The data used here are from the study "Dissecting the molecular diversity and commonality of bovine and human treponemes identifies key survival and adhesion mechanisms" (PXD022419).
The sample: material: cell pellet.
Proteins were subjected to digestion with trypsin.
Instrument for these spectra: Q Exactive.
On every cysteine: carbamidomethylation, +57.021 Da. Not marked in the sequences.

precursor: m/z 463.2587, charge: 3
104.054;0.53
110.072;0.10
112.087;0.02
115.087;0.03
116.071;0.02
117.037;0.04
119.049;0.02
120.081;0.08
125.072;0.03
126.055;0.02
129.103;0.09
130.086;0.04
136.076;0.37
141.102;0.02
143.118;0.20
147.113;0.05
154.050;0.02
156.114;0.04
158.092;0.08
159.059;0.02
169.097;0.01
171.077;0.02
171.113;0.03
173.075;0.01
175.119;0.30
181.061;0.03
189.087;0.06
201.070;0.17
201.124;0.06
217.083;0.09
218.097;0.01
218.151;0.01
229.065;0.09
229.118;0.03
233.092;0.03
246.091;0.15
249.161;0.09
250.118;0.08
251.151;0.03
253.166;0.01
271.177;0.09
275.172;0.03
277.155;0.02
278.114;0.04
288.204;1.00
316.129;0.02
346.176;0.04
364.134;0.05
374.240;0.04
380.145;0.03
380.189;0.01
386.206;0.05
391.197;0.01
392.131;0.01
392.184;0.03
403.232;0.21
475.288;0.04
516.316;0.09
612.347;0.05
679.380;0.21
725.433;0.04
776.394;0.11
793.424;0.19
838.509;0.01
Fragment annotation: 110.072: imm H, 129.103: y1-H2O, 130.086: y1-NH3, 136.076: imm Y, 143.118: a2, 147.113: y1, 171.113: b2, 201.124: y2-NH3, 218.151: y2, 275.172: y3, 374.240: y4, 475.288: y5, 612.347: y6, 725.433: y7, 838.509: y8
Sequences that fit:
1. AVSEYLLHTVGAK - 99%
Mods: none; Precursor mass error: +2.6 ppm; Cleavages seen: 9 of 12; Observed mass: 1386.754 Da
Probably mixed in: MNYIDLR (2+, m/z 462.74): 175.119: y1, 246.091: b2, 288.204: y2, 403.232: y3, 516.316: y4, 679.380: y5, 793.424: y6